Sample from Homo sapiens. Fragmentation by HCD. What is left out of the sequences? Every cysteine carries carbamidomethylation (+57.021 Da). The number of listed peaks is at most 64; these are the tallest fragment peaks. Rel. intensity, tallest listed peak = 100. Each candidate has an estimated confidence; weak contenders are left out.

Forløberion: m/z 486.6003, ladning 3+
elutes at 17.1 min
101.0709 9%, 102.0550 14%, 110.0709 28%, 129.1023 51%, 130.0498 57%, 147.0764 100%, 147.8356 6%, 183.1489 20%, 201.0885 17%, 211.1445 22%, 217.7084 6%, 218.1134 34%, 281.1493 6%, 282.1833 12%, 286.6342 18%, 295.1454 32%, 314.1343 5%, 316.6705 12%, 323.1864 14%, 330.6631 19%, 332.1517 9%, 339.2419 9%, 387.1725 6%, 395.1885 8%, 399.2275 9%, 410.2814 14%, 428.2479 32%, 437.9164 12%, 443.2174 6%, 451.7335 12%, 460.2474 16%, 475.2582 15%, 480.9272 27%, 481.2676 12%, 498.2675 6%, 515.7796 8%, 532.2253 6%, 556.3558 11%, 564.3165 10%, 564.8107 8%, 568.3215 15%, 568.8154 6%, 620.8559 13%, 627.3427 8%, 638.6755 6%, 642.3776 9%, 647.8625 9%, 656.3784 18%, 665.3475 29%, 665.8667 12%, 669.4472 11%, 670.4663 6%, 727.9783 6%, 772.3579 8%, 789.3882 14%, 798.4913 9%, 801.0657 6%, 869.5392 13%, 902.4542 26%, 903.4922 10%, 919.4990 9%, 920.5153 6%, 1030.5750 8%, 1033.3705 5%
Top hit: KGHHEAEIKPLAQ (secure)
Formula: C64H104N20O19
Explained intensity: 71%
Taxon: Homo sapiens
Measured neutral mass: 1456.779 Da
Peak annotations: 147.08 y1, 218.11 y2, 428.25 y4, 556.36 y5, 669.45 y6, 798.49 y7, 568.32 y10^2+, 665.35 y12^2+, 323.19 b3, 460.25 b4, 295.15 b5^2+, 330.66 b6^2+, 395.19 b7^2+, 902.45 b8, 451.73 b8^2+, 515.78 b9^2+, 564.32 b10^2+, 620.86 b11^2+, 656.38 b12^2+, 130.05 y1-NH3, 201.09 y2-NH3, 443.22 b4-NH3, 286.63 b5-NH3^2+, 772.36 b7-NH3, 647.86 b12-NH3^2+, 480.93 p-NH3^3+, 183.15 int PL-CO, 211.14 int PL, 282.18 int PLA, 332.15 int GHH, 339.24 int IKP, 410.28 int KPLA, 101.07 Q immonium, 102.06 E immonium, 110.07 H immonium